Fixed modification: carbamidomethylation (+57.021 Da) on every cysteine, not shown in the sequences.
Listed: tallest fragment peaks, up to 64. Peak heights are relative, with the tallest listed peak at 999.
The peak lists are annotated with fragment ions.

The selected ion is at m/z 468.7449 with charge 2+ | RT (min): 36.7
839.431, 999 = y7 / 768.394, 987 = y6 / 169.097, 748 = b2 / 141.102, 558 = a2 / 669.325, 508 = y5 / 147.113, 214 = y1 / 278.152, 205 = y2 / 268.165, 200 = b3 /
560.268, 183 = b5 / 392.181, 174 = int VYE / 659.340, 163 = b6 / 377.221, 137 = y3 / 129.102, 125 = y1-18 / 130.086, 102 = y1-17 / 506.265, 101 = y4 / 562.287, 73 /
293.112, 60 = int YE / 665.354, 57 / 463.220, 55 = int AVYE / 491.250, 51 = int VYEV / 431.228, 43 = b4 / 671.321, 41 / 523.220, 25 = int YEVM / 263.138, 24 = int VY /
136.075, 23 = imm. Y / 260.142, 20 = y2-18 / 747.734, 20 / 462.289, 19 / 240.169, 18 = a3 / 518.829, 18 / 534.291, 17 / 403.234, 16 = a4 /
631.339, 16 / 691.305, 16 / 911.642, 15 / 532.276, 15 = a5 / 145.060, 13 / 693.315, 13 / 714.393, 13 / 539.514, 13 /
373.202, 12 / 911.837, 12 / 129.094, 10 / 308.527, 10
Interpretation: PAVYEVMK - 0.99
Modified residues: none; Chemical formula: C43H69N9O12S; Monoisotopic mass: 935.4786 Da; Precursor mass error: -3.6 ppm; Explained intensity: 94%; Organism: Homo sapiens; Measured neutral mass: 935.475 Da; Residues whose order the peaks leave open: none

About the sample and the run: organism=Homo sapiens. MS2 fragmentation method: HCD.